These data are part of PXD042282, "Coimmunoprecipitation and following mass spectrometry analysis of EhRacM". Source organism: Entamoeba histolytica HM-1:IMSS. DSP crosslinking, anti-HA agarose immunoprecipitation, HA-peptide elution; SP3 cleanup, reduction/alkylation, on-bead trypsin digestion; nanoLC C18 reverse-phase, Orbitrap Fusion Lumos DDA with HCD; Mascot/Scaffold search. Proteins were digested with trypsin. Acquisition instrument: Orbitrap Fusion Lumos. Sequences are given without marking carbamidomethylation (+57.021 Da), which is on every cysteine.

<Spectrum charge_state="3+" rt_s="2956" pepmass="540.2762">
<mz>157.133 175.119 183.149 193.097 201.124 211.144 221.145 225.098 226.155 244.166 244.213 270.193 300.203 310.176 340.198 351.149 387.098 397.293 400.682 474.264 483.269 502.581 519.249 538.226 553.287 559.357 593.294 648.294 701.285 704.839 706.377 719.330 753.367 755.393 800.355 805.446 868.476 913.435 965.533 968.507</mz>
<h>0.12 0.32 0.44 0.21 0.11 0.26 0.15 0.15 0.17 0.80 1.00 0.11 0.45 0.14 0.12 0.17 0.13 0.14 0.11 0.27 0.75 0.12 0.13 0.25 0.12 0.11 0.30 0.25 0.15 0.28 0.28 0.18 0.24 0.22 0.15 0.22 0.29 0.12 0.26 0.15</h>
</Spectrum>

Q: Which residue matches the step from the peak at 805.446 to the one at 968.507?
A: It works out to 163.061, which fits tyrosine (Y) (residue mass 163.063).

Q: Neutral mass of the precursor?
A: The m/z less the proton mass (1.00728), all multiplied by 3, is 1617.807 Da.

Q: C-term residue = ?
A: K = lysine.

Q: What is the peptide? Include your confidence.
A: LPSSEHYVIYGEPK
P(correct): 99%

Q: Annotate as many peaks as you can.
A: 244.166 -> y2 | 183.149 -> a2 | 593.294 -> y5 | 706.377 -> y6 | 704.839 -> y12²⁺ | 211.144 -> b2 | 538.226 -> internal PSSEH | 753.367 -> y13²⁺ | 805.446 -> y7 | 226.155 -> y2-H2O | 968.507 -> y8 | 701.285 -> internal PSSEHY | 553.287 -> y9²⁺ | 502.581 -> y13³⁺ | 913.435 -> b8